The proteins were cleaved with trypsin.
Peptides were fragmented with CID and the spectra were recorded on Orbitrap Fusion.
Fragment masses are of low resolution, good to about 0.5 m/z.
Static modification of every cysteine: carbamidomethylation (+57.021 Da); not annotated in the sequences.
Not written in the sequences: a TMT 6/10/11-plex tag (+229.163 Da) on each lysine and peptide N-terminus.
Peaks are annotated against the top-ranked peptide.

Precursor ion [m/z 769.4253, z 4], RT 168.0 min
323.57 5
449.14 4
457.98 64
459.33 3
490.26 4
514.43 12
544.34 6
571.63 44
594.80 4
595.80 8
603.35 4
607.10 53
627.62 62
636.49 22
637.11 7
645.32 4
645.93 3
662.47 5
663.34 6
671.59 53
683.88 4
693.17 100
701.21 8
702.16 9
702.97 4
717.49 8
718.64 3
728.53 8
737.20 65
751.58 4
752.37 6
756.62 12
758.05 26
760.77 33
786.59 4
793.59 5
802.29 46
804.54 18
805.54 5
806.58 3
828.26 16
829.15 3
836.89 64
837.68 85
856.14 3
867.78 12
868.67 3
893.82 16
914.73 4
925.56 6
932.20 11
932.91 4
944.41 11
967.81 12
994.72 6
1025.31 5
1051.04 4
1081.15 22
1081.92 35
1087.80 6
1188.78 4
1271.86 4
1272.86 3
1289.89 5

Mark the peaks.
760.77 = y4, 914.73 = y6 +PG, 457.98 = y6 2+, 571.63 = y8 2+ +NL, 607.10 = y9 2+ +A, 671.59 = y10 2+ +E, 737.20 = y11 2+ +M, 836.89 = y13 2+ +EA, 893.82 = y14 2+ +I, 944.41 = y15 2+ +T, 994.72 = y16 2+ +T, 490.26 = b2 +FL, 603.35 = b3 +L, 717.49 = b4 +N, 804.54 = b5 +S, 1188.78 = b8 +PWT, 1289.89 = b9 +T, 702.16 = b10 2+ +I, 802.29 = b12 2+ +EA, 867.78 = b13 2+ +M, 932.20 = b14 2+ +E, 967.81 = b15 2+ +A, 1081.15 = b17 2+ +NL, 514.43 = y7 2+ or y2-H2O, 828.26 = y13-H2O 2+ or y13-NH3 2+, 718.64 = b4 M+1, 805.54 = b5 M+1

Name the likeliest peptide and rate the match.
FLLNSPWTTIEAMEANLPGDLKR
Est. probability: 0.99

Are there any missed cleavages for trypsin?
Missed cleavage count: 1; located after K22.